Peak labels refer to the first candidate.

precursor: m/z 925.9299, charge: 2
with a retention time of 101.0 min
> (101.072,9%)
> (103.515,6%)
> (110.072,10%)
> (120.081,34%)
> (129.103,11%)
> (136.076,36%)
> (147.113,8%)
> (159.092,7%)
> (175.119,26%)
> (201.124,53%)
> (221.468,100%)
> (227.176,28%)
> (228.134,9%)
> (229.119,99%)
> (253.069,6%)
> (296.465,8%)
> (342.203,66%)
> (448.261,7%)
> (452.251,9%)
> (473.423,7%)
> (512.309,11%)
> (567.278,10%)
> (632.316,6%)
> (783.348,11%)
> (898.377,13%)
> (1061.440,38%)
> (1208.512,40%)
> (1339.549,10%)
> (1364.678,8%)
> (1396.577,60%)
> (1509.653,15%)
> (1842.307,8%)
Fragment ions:
- imm(F), 120.081
- y1-H2O, 129.103
- imm(Y), 136.076
- y1, 147.113
- a2, 201.124
- internal IL, 227.176
- b2, 229.119
- b3, 342.203
- y4, 452.251
- b5, 512.309
- y5, 567.278
- y7, 783.348
- y8, 898.377
- y9, 1061.440
- y10, 1208.512
- y11, 1339.549
- y12, 1396.577
- y13, 1509.653
Plausible peptides:
#1 DILLGMFYDTDDASFK 0.99
Chemical formula: C84H123N17O28S
Precursor mass error: +0.4 ppm
Protein match: CD302 antigen (CD302, Q8IX05)
Protein's organism: Homo sapiens
Stretches of unproven order: D1-I2, T10-D11, A13-F15

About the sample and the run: The biological source of the sample is Homo sapiens. Sample details: material: kidney tissue; method: LC-MS/MS, Q Exactive HF. Note that fragmentation was by HCD.